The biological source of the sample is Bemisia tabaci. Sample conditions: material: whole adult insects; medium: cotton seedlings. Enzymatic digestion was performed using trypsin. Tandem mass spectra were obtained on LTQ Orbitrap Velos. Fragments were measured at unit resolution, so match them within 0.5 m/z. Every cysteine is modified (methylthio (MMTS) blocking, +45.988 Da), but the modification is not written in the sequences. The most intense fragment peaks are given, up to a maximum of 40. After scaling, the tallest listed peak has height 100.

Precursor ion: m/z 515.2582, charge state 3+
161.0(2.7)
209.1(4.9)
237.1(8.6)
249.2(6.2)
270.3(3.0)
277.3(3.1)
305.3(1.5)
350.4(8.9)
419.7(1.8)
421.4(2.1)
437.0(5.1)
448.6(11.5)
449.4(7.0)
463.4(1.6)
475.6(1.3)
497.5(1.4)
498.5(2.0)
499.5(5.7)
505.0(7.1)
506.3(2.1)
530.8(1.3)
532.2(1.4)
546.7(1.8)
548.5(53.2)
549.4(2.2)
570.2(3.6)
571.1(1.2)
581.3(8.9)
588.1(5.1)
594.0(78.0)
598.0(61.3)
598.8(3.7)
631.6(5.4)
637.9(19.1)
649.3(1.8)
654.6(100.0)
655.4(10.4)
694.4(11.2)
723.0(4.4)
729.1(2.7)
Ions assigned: y(8)(2+) at 448.6; y(9)(2+) +L at 505.0; y(10)(2+) +S at 548.5; y(11)(2+) +V at 598.0; y(12)(2+) +L at 654.6; y(13)(2+) +C at 729.1; b(2) +SC at 237.1; b(3) +L at 350.4; a(2) at 209.1
Rank 1: SCLVSLGYSIGKDR
Certainty: 99%
Error: -0.4 ppm
Matched intensity: 56%
Bond coverage: 6 of 13
Source protein: Alpha-actinin, sarcomeric (BEMITA_LOCUS5431, A0A9P0A885)
Location: 553-566
Organism: Bemisia tabaci
Measured neutral mass: 1542.753 Da